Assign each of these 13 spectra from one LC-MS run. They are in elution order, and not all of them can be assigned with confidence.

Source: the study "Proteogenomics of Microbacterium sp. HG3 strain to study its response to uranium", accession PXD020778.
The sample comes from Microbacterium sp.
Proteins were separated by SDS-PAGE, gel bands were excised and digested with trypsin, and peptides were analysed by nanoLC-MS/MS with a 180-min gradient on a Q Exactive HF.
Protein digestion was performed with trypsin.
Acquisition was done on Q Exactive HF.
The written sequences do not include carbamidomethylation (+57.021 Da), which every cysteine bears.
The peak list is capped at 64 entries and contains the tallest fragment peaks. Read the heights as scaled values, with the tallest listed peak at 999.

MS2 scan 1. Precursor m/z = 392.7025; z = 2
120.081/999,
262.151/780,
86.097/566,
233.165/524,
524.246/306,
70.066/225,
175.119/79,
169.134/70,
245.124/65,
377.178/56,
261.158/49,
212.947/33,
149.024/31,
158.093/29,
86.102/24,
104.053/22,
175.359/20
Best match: not identified

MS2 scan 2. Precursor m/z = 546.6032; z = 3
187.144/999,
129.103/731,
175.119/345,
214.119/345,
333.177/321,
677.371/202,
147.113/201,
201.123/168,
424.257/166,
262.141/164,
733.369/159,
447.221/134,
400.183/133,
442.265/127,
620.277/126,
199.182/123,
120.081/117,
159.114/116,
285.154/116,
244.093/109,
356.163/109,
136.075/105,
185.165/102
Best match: unassigned

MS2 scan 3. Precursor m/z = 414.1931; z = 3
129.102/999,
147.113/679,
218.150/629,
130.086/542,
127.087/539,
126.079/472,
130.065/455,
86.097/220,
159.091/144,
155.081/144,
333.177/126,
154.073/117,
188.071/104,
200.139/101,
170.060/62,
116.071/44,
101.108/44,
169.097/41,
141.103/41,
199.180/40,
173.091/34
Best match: no peptide assigned

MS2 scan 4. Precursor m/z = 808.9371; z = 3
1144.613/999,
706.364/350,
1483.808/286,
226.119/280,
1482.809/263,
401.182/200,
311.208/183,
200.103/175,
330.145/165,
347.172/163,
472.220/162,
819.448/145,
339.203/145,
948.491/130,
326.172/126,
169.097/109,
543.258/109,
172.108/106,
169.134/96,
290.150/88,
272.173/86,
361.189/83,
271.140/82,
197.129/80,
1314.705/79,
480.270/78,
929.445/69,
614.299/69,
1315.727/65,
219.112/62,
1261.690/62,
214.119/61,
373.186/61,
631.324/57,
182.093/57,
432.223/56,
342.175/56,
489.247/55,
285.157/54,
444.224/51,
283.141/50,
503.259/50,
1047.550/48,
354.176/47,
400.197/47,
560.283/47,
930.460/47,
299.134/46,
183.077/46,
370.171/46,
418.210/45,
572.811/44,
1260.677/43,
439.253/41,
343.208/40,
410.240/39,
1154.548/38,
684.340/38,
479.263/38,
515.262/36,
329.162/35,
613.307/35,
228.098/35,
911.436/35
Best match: unidentified

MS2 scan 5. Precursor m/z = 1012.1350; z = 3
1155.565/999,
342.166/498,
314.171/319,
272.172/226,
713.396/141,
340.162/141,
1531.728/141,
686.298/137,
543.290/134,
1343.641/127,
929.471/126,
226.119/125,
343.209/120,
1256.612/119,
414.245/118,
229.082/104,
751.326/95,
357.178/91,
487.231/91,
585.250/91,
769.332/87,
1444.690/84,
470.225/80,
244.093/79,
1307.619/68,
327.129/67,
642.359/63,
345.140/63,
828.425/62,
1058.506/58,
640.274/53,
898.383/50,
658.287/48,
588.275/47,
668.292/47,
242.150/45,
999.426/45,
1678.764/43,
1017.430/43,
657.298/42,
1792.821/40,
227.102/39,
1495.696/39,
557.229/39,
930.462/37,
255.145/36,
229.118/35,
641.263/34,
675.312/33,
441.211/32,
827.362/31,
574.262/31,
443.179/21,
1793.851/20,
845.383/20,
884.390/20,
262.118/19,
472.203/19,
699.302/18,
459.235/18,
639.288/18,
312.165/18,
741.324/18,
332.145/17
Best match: no reliable match

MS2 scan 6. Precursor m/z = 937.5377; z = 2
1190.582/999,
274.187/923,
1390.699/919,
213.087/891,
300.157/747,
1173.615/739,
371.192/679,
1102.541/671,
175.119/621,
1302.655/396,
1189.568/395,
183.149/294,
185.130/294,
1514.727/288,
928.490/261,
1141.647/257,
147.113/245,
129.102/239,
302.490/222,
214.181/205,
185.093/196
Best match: no reliable match

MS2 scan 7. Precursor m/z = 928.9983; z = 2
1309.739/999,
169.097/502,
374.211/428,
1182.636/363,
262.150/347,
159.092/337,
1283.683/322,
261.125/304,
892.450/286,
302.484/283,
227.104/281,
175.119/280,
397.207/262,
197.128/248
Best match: M[Oxidation]ILTVTPNPALDLTWR
Confidence: 90%
Other possibilities: none found
Mods: oxidation on M1
Matched peaks: 159.09 is imm. W | 175.12 is y1+ | 197.13 is b2-CH4SO+ | 261.13 is b2+ | 374.21 is b3+ | 397.21 is PALD internal | 1182.64 is y10+ | 1283.68 is y11+

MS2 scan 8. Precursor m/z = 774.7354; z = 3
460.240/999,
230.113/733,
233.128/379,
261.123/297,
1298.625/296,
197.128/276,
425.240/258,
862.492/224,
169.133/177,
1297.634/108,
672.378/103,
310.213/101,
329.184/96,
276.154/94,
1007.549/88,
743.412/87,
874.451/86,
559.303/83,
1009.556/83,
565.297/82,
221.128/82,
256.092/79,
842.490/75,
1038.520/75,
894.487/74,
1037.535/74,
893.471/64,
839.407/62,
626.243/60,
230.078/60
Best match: no peptide assigned

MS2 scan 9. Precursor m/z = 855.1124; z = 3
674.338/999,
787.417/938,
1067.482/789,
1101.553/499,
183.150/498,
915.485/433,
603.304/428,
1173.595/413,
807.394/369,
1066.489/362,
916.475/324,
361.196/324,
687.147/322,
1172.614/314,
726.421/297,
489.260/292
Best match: unidentified
A peptide near this m/z would explain some peaks: LVDEAHAAMAGPLLAWQLANQWR [z=3] - 361.20 is y2+ | 489.26 is y3+ | 603.30 is y4+ | 674.34 is y5+ | 787.42 is y6+ | 807.39 is b8+ | 915.49 is y7+ | 1101.55 is y8+

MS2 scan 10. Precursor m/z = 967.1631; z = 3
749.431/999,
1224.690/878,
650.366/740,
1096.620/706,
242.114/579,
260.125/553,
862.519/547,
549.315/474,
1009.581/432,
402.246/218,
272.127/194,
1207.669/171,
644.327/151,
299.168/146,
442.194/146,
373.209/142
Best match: unknown

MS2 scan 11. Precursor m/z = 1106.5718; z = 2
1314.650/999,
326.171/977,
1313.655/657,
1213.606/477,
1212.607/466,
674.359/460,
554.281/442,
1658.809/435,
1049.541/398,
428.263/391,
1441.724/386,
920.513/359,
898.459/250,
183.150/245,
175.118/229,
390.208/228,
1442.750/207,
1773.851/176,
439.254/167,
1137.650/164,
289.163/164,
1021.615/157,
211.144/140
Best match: no peptide assigned

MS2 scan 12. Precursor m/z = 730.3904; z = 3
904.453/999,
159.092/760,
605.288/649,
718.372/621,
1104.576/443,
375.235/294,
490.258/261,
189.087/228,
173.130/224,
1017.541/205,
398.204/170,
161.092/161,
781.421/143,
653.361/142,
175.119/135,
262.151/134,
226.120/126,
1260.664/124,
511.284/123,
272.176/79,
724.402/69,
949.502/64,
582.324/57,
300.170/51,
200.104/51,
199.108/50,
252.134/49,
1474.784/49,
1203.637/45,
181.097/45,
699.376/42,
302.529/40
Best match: unknown

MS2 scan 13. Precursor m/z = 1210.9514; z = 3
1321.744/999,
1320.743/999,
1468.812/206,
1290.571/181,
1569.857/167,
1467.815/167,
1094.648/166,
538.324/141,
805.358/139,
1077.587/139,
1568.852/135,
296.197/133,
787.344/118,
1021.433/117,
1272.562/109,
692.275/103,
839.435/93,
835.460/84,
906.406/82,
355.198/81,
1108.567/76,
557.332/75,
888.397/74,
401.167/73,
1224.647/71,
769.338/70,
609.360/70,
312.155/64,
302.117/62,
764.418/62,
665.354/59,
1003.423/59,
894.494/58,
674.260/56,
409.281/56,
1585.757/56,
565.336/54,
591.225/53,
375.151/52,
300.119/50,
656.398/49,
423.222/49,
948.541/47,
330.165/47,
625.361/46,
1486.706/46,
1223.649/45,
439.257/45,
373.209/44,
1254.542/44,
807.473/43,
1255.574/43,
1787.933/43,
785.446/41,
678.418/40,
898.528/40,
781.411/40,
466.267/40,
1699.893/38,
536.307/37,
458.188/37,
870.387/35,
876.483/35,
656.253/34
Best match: no confident match